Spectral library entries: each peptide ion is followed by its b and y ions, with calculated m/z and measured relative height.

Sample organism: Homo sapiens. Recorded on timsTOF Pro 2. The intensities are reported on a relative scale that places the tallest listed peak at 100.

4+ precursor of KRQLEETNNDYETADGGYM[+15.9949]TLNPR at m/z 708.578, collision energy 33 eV
272.172 52 y_2
386.215 45 y_3
443.243 82 b_7 2+
499.299 35 y_4
512.748 37 y_9 2+
557.286 69 b_9 2+
600.346 35 y_5
605.780 72 y_11 2+
614.799 63 b_10 2+
655.389 18 b_5
656.304 40 y_12 2+
696.331 32 b_11 2+
747.382 85 y_6
760.852 100 b_12 2+
784.431 19 b_6
802.357 61 y_14 2+
811.376 28 b_13 2+
904.408 29 b_15 2+
910.445 31 y_7
916.891 48 y_16 2+
961.430 65 b_17 2+
967.467 17 y_8
999.522 12 b_8
1024.488 28 y_9
1042.961 41 b_18 2+
1113.565 37 b_9
1116.479 32 b_19 2+
1139.515 38 y_10
1228.592 31 b_10

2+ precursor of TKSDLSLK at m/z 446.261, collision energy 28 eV
317.182 19 b_3
347.229 24 y_3
432.209 33 b_4
460.313 21 y_4
545.293 27 b_5
575.340 17 y_5
632.325 12 b_6
662.372 100 y_6
745.409 16 b_7
790.467 36 y_7

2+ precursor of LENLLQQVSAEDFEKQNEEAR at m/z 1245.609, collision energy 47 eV
357.177 91 b_3
583.345 94 b_5
711.404 79 b_6
874.438 79 y_7
938.531 81 b_8
1003.480 78 y_8
1340.669 100 b_12
1394.618 91 y_11

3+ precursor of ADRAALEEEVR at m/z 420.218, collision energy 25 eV
274.187 7 y_2
343.172 10 b_3
403.230 18 y_3
414.210 31 b_4
458.740 12 y_8 2+
485.247 100 b_5
532.273 49 y_4
536.791 6 y_9 2+
594.304 10 y_10 2+
598.331 41 b_6
661.315 83 y_5
727.373 30 b_7
774.399 8 y_6
845.436 6 y_7
856.416 10 b_8
916.473 6 y_8

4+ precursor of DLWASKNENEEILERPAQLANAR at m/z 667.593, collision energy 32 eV
360.199 7 y_3
415.198 8 b_3
431.236 14 y_4
486.235 9 b_4
498.789 18 y_9 2+
529.749 8 b_9 2+
544.320 8 y_5
563.310 41 y_10 2+
573.267 5 b_5
594.270 8 b_10 2+
619.852 100 y_11 2+
672.379 6 y_6
676.394 81 y_12 2+
701.362 5 b_6
740.915 62 y_13 2+
743.416 6 y_7
805.436 21 y_14 2+
815.405 7 b_7
840.469 19 y_8
862.458 10 y_15 2+
926.979 17 y_16 2+
944.447 8 b_8
984.001 13 y_17 2+
1048.048 14 y_18 2+
1058.490 9 b_9
1091.564 6 y_19 2+
1125.612 5 y_10
1127.083 1 y_20 2+
1187.533 1 b_10
1316.575 3 b_11

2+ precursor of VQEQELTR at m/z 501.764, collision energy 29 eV
276.167 29 y_2
389.251 21 y_3
485.235 21 b_4
518.293 31 y_4
614.278 10 b_5
646.352 36 y_5
775.394 100 y_6
903.453 41 y_7